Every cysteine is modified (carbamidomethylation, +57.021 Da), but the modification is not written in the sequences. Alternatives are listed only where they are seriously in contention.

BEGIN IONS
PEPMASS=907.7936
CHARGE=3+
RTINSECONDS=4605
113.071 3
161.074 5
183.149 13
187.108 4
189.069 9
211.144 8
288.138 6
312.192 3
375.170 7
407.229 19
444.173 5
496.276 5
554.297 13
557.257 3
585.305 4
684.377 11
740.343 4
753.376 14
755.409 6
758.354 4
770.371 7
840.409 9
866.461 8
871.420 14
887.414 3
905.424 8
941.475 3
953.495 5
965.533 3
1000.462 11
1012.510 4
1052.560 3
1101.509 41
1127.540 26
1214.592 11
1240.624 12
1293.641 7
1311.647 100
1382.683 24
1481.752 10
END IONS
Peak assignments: 407.229 is y3 +PYK, 554.297 is y4 +F, 770.371 is y6 +SE, 871.420 is y7 +T, 1000.462 is y8 +E, 1101.509 is y9 +T, 1214.592 is y10 +I, 1311.647 is y11 +P, 1382.683 is y12 +A, 1481.752 is y13 +V, 189.069 is b2 +GM, 288.138 is b3 +V, 375.170 is b4 +S, 585.305 is b6 +PL, 684.377 is b7 +V, 755.409 is b8 +A, 941.475 is b10 +DA, 1012.510 is b11 +A, 1127.540 is b12 +D, 1240.624 is b13 +I, 1293.641 is y11-H2O, 161.074 is a2, 183.149 is internal PL-CO, 187.108 is internal VS, 211.144 is internal PL, 312.192 is internal PIT, 496.276 is internal PLVAD
ID: GMVSPLVADAADIVAPITETSEFPYK
How sure: 99%
Runners-up: none close
Modifications: none
Elemental formula: C123H193N27O40S
Monoisotopic mass: 2720.3619 Da
Mass error: -1.1 ppm
Matched intensity: 84%
Backbone bonds with an ion: 19 of 25

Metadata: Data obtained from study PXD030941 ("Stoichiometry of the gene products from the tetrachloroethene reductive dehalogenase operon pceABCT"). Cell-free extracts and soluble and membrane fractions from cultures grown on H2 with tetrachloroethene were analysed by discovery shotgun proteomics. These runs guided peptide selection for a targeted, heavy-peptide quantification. Protease used: trypsin. Data were collected on Orbitrap Exploris 480.